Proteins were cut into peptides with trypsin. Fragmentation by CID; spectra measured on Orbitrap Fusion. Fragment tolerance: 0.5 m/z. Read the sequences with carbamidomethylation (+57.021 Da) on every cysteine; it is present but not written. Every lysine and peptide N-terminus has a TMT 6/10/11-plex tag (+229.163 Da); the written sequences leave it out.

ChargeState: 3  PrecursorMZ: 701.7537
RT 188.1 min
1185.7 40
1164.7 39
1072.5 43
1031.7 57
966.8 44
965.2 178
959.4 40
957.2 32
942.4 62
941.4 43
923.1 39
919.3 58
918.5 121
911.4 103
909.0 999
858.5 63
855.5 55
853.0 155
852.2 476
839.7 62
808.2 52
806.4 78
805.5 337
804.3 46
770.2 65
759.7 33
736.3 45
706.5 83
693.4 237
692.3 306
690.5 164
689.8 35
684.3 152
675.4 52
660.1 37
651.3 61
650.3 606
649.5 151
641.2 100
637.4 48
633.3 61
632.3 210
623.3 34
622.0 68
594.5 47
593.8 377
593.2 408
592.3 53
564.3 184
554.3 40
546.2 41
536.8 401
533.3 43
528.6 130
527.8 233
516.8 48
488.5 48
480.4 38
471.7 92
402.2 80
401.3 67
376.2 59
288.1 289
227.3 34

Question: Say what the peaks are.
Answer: {"288.1": "y2", "401.3": "y3", "527.8": "b8-H2O 2+", "533.3": "b3", "536.8": "b8 2+", "546.2": "y4-H2O", "564.3": "y4", "593.2": "b9 2+", "623.3": "y10 2+", "632.3": "b4", "633.3": "b4 M+1", "650.3": "b10 2+", "675.4": "y5-NH3", "692.3": "y5", "706.5": "b11 2+", "736.3": "y12 2+", "805.5": "y6", "806.4": "y6 M+1", "852.2": "b13 2+", "858.5": "b6", "909.0": "b14 2+", "918.5": "y7", "919.3": "y7 M+1", "941.4": "b7-H2O", "959.4": "b7", "965.2": "b15 2+", "1031.7": "y8", "1072.5": "b8", "1185.7": "b9"}

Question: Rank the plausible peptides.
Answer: TMAVPETLLLLQYLIR
Certainty: 0.99